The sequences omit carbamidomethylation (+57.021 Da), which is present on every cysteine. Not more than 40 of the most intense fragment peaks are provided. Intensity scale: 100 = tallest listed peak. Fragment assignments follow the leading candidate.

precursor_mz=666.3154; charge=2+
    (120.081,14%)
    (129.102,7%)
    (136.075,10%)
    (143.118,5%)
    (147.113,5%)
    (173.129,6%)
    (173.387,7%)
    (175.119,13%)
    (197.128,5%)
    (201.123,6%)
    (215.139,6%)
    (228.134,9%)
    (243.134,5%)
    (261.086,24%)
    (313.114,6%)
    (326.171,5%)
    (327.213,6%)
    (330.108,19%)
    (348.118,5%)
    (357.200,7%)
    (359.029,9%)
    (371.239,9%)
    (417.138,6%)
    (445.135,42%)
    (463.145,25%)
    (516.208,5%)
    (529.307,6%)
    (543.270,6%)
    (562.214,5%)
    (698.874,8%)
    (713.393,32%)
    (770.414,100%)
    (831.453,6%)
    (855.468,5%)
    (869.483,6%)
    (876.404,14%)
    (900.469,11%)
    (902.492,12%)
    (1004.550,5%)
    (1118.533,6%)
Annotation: 175.12 y1 +R, 371.24 y3 +PV, 529.31 y5 +GT, 713.39 y7 +PS, 357.20 y7^2, 770.41 y8 +G, 869.48 y9 +V, 261.09 b2 +YN[-17.0265], 348.12 b3 +S, 463.15 b4 +D, 562.21 b5 +V, 330.11 b3-18, 445.14 b4-18, 197.13 internal PV, 136.08 imm Y
First choice: YN[-17.0265]SDVGPSGTPVR
Confidence: 75%

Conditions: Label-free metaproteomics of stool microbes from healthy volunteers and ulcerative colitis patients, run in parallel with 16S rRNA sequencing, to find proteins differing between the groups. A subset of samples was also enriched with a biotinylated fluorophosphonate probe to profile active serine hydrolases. Conditions of this sample: organism: human gut microbiota; material: fecal microbes (stool). Proteolysis was carried out with trypsin. Acquisition details: instrument Orbitrap Fusion, fragmentation HCD.